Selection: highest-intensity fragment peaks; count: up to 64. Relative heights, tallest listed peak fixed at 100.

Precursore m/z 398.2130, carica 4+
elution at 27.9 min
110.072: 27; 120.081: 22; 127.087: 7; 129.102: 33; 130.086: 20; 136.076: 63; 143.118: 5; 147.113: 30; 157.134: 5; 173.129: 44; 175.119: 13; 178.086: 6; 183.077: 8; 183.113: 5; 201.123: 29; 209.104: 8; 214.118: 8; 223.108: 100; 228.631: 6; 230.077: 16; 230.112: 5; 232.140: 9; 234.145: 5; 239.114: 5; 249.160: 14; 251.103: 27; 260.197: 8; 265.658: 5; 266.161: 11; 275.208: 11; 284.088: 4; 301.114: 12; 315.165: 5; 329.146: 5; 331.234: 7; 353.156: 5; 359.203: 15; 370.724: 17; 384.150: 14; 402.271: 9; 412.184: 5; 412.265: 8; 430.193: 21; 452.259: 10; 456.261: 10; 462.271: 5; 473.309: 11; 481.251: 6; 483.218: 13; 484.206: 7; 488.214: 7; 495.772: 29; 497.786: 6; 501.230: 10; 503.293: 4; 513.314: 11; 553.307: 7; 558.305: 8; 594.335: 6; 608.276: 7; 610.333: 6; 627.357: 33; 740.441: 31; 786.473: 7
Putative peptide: TVNDAVSYINTHKK
How sure: near certain, 99%
Precursor mass error: +1.2 ppm
Cleavages seen: 12 of 13
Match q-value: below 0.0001
Source protein: Acyl carrier protein (acpP, Q1D342)
Protein positions: 67-80
Observed mass: 1588.823 Da
Residues the ladder does not order: T1-V2
Matched peaks:
110.072: 27 = immonium H; 120.081: 22 = n/a; 127.087: 7 = n/a; 129.102: 33 = y1-H2O; 130.086: 20 = y1-NH3; 136.076: 63 = immonium Y; 143.118: 5 = n/a; 147.113: 30 = y1; 157.134: 5 = n/a; 173.129: 44 = a2; 175.119: 13 = n/a; 178.086: 6 = n/a; 183.077: 8 = n/a; 183.113: 5 = b2-H2O; 201.123: 29 = b2; 209.104: 8 = n/a; 214.118: 8 = internal VN; 223.108: 100 = internal SY-CO; 228.631: 6 = n/a; 230.077: 16 = internal ND; 230.112: 5 = n/a; 232.140: 9 = n/a; 234.145: 5 = n/a; 239.114: 5 = internal TH; 249.160: 14 = n/a; 251.103: 27 = internal SY; 260.197: 8 = n/a; 265.658: 5 = n/a; 266.161: 11 = internal HK; 275.208: 11 = y2; 284.088: 4 = n/a; 301.114: 12 = internal NDA; 315.165: 5 = b3; 329.146: 5 = internal VND; 331.234: 7 = n/a; 353.156: 5 = internal NTH; 359.203: 15 = n/a; 370.724: 17 = y6^2; 384.150: 14 = n/a; 402.271: 9 = n/a; 412.184: 5 = b4-H2O; 412.265: 8 = y3; 430.193: 21 = b4; 452.259: 10 = y7^2; 456.261: 10 = n/a; 462.271: 5 = n/a; 473.309: 11 = n/a; 481.251: 6 = internal NTHK; 483.218: 13 = b5-H2O; 484.206: 7 = b5-NH3; 488.214: 7 = n/a; 495.772: 29 = y8^2; 497.786: 6 = n/a; 501.230: 10 = b5; 503.293: 4 = n/a; 513.314: 11 = y4; 553.307: 7 = n/a; 558.305: 8 = n/a; 594.335: 6 = n/a; 608.276: 7 = n/a; 610.333: 6 = y5-NH3; 627.357: 33 = y5; 740.441: 31 = y6; 786.473: 7 = n/a

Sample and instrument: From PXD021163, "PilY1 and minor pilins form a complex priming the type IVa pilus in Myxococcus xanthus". The sample was obtained from Myxococcus xanthus DK 1622. The sample: strain: DK1622 derivative. Peptides were generated by digestion with trypsin. These spectra were measured on Q Exactive.